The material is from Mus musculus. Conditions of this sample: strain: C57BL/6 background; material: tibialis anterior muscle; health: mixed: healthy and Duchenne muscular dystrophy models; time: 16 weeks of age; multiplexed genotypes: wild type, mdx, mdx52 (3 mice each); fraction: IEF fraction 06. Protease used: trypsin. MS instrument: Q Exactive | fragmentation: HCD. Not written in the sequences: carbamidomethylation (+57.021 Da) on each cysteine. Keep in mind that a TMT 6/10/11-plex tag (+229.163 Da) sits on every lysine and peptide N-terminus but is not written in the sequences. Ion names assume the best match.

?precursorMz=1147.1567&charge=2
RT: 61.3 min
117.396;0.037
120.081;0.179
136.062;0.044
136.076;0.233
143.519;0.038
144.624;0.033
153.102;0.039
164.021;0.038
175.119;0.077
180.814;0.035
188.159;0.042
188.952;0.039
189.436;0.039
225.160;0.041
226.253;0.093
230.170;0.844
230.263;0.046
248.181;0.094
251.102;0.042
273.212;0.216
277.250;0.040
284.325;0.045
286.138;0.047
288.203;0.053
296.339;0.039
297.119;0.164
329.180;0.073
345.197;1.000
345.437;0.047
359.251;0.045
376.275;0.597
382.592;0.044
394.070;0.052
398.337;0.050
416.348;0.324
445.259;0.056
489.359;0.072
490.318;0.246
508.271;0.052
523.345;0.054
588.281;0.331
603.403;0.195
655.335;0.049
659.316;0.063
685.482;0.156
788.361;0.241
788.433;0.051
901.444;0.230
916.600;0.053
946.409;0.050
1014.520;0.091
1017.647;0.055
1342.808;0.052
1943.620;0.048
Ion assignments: 376.275 y1; 490.318 y2; 603.403 y3; 916.600 y6; 1017.647 y7; 345.197 b1; 588.281 b4; 659.316 b5; 788.361 b6; 901.444 b7; 1014.520 b8; 359.251 y1-17; 445.259 a3; 136.076 imm. Y; 230.170 tag ion
Possible sequences: {"N[Deamidated]GADAELLVYTVTLINK": 0.99}
Chemical formula: C98[13C]8H175N21[15N]2O32; Monoisotopic mass: 2292.2983 Da; Precursor error: +0.3 ppm; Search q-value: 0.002; Protein match: FH1/FH2 domain-containing protein 1 (Fhod1, Q6P9Q4); Taxon: Mus musculus; Precursor neutral mass: 2292.299 Da